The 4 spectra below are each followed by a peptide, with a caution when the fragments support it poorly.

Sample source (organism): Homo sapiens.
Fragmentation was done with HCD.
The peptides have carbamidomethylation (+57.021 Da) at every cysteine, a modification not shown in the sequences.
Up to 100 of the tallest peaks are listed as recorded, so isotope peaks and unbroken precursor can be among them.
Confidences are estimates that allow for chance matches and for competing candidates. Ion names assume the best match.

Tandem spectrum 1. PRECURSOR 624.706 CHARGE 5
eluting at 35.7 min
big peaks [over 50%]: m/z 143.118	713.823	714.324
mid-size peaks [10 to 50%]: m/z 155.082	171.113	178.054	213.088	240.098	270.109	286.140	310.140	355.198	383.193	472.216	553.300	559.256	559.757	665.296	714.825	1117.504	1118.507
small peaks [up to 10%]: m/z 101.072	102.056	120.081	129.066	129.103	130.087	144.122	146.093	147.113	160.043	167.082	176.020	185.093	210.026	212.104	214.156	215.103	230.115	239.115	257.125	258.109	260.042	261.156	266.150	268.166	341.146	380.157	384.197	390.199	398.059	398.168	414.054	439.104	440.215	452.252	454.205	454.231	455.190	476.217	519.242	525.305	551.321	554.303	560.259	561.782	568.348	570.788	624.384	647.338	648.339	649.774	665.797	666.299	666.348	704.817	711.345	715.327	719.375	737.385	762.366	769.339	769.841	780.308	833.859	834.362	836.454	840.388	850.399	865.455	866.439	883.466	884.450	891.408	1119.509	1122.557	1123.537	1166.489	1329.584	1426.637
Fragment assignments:
147.113 y1 +K
261.156 y2 +N
390.199 y3 +E
519.242 y4 +E
647.338 y5 +K
762.366 y6 +D
891.408 y7 +E
1117.504 y9 +PE
559.256 y9++
1329.584 y11 +PD
665.296 y11++
1426.637 y12 +P
713.823 y12++
476.217 y12+++
1122.557 b11
561.782 b11++
129.103 y1-H2O
130.087 y1-NH3
704.817 y12-H2O++
769.339 y13-H2O++
833.859 y14-NH3++
268.166 internal PGL
270.109 internal DPG
286.140 internal AVD
310.140 internal PPD
355.198 internal GLPS
383.193 internal AVDP
452.252 internal PGLPS
551.321 internal PGLPSV
101.072 imm Q
102.056 imm E
384.197 internal AVDP M+1
559.757 y9++ M+1
560.259 y9++ M+2
648.339 y5 M+1
665.797 y11++ M+1
666.299 y11++ M+2
714.324 y12++ M+1
714.825 y12++ M+2
715.327 y12++ M+3
769.841 y13-H2O++ M+1
834.362 y14-NH3++ M+1
1118.507 y9 M+1
1119.509 y9 M+2
Proposed sequence: CPSKAVDPGLPSVKQEPPDPEEDKEENK, probability 90%
Protein match: Methyl-CpG-binding domain protein 1 (MBD1, Q9UIS9) | Protein's organism: Homo sapiens | Neutral mass: 3118.494 Da | Stretches of unproven order: C1-P11, S12-E16, P18-D19, P20-E21

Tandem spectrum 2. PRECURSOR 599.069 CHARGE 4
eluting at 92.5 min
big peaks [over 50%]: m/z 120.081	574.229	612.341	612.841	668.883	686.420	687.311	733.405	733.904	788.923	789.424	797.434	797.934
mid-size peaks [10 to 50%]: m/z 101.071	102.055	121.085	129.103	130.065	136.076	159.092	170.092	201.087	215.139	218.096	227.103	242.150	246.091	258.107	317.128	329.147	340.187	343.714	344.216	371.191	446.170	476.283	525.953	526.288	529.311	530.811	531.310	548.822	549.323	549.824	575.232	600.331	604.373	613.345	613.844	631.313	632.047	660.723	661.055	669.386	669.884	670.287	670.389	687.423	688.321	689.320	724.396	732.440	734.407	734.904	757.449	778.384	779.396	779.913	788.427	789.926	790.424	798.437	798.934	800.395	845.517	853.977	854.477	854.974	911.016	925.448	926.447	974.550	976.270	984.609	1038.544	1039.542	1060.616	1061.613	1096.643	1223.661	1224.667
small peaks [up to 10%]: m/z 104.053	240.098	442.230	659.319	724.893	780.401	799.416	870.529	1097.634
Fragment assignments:
1060.616 y9
530.811 y9++
612.341 y10++ +Y
668.883 y11++ +I
733.405 y12++ +E
797.434 y13++ +Q
853.977 y14++ +I
974.550 y16++ +QI
246.091 b2 +NM
317.128 b3 +A
446.170 b4 +E
574.229 b5 +Q
687.311 b6 +I
800.395 b7 +I
724.396 y12-H2O++
788.427 y13-H2O++
788.923 y13-NH3++
670.287 b6-NH3
218.096 a2
371.191 internal EQI
442.230 internal AEQI
101.071 imm Q
102.055 imm E
104.053 imm M
136.076 imm Y
531.310 y9++ M+1
575.232 b5 M+1
612.841 y10++ M+1
613.345 y10++ M+2
613.844 y10++ M+3
669.386 y11++ M+1
669.884 y11++ M+2
670.389 y11++ M+3
724.893 y12-H2O++ M+1
733.904 y12++ M+1
734.407 y12++ M+2
734.904 y12++ M+3
789.424 y13-NH3++ M+1
789.926 y13-NH3++ M+2
790.424 y13-NH3++ M+3
797.934 y13++ M+1
798.437 y13++ M+2
798.934 y13++ M+3
854.477 y14++ M+1
854.974 y14++ M+2
1061.613 y9 M+1
Proposed sequence: NMAEQIIQEIYSQIQ(+0.98)SKKKI, probability 45%; else NMAEQIIQEIYSQ(+0.98)IQSKKKI, probability 40%
Protein match: Transketolase (TKT, P29401) | Protein's organism: Homo sapiens | Neutral mass: 2392.247 Da

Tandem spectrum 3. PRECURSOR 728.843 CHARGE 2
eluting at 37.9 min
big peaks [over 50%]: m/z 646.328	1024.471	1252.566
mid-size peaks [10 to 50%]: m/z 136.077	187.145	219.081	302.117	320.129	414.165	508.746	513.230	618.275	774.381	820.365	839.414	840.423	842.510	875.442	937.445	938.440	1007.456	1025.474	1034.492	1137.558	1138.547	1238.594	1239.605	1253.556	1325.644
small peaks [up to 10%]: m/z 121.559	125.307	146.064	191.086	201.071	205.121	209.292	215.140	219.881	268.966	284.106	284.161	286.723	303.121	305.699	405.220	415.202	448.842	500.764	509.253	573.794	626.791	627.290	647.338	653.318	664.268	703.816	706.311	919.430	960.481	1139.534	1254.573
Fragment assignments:
205.121 y2 +VS
618.275 y6
774.381 y7 +R
937.445 y8 +Y
1024.471 y9 +S
1137.558 y10 +L
1238.594 y11 +T
1325.644 y12 +S
219.081 b2 +MS
320.129 b3 +T
839.414 b7
1252.566 b11
626.791 b11++
1007.456 y9-NH3
201.071 b2-H2O
302.117 b3-H2O
415.202 b4-H2O
919.430 b8-NH3
191.086 a2
187.145 internal TL-CO
215.140 internal TL
414.165 internal PSDN
513.230 internal PSDNV
136.077 imm Y
303.121 b3-H2O M+1
627.290 b11++ M+1
840.423 b7 M+1
938.440 y8 M+1
1025.474 y9 M+1
1239.605 y11 M+1
Proposed sequence: MSTLSYRPSDNVS, probability 99%
Protein match: Type-1 angiotensin II receptor (AGTR1, P30556) | Protein's organism: Homo sapiens | Neutral mass: 1455.671 Da | Stretches of unproven order: P8-N11, V12-S13

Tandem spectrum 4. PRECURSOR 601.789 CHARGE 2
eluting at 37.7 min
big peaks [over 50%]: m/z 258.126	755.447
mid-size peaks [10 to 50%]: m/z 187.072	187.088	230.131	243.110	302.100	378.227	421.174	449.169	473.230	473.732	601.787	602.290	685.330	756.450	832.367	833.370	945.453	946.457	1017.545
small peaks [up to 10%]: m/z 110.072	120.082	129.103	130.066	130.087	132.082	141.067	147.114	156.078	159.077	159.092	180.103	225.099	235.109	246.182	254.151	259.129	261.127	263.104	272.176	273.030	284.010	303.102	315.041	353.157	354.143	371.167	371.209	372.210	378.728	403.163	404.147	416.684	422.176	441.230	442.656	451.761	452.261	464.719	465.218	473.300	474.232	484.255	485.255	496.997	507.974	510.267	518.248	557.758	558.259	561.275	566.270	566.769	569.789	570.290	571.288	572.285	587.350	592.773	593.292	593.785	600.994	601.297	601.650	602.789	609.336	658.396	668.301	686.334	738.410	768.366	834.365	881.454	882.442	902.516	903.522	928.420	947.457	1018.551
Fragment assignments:
156.078 y1 +H
243.110 y2 +S
371.167 y3 +Q
484.255 y4 +I
571.288 y5 +S
685.330 y6 +N
832.367 y7 +M(+15.99)
416.684 y7++
945.453 y8 +L
473.230 y8++
566.270 y9++ +W
258.126 b2 +AW
371.209 b3 +L
518.248 b4 +M(+15.99)
225.099 y2-H2O
353.157 y3-H2O
354.143 y3-NH3
668.301 y6-NH3
768.366 y7-CH4SO
881.454 y8-CH4SO
928.420 y8-NH3
441.230 y8-CH4SO++
464.719 y8-NH3++
557.758 y9-NH3++
230.131 a2
569.789 p-CH4SO++
601.787 p++
261.127 internal LM(+15.99)
110.072 imm H
159.092 imm W
259.129 b2 M+1
372.210 b3 M+1
465.218 y8-NH3++ M+1
473.732 y8++ M+1
474.232 y8++ M+2
485.255 y4 M+1
558.259 y9-NH3++ M+1
566.769 y9++ M+1
570.290 p-CH4SO++ M+1
602.290 p++ M+1
602.789 p++ M+2
686.334 y6 M+1
833.370 y7 M+1
946.457 y8 M+1
947.457 y8 M+2
Proposed sequence: AWLM(+15.99)NSIQSH, probability 99%
Protein match: Nuclear RNA export factor 2 (NXF2, Q9GZY0) | Protein's organism: Homo sapiens | Neutral mass: 1201.563 Da | Stretches of unproven order: none